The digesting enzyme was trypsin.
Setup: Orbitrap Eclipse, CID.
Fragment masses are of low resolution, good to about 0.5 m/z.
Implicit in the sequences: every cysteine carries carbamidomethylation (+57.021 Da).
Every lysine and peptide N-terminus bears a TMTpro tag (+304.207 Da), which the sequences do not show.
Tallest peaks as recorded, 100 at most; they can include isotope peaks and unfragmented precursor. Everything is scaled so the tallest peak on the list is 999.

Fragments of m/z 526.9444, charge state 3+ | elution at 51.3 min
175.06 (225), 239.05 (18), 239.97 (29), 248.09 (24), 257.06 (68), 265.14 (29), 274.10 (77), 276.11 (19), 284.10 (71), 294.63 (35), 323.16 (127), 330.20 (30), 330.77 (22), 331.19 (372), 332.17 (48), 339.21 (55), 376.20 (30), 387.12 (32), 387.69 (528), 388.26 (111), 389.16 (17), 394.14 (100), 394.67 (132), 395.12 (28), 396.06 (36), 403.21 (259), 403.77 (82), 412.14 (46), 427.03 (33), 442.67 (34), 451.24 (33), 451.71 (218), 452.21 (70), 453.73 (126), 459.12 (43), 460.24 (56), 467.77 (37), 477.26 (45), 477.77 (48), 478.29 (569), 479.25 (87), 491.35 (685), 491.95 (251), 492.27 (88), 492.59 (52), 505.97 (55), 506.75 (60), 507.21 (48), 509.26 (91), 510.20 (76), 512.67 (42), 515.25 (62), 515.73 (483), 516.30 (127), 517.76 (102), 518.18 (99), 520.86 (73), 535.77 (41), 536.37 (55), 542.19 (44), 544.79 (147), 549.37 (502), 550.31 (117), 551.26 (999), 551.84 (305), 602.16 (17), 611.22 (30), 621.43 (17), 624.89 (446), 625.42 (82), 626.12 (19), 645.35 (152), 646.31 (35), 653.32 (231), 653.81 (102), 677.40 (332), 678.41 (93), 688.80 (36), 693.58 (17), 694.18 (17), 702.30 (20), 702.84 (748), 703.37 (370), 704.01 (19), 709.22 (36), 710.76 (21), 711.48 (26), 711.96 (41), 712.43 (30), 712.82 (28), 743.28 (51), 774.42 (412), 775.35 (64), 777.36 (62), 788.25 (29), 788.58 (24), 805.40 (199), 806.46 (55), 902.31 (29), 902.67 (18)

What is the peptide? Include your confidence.
ADPGEQQAFGVR [0.99]

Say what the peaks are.
  175.06 y1
  274.10 y2
  331.19 y3
  478.29 y4
  549.37 y5
  677.40 y6
  339.21 y6++
  805.40 y7
  403.21 y7++
  467.77 y8++
  544.79 y10++
  376.20 b1
  491.35 b2
  645.35 b4
  323.16 b4++
  774.42 b5
  451.71 b6++
  515.73 b7++
  551.26 b8++
  624.89 b9++
  653.32 b10++
  702.84 b11++
  460.24 y4-H2O
  479.25 y4 M+1
  550.31 y5 M+1
  646.31 b4 M+1
  678.41 y6 M+1
  775.35 b5 M+1
  806.46 y7 M+1

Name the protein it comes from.
Oxidoreductase (KY5_6677, A0A291QJS7), residues 107 to 118.

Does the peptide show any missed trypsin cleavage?
No, none.

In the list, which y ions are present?
y1, y2, y3, y4, y5, y6, y7, y8 and y10.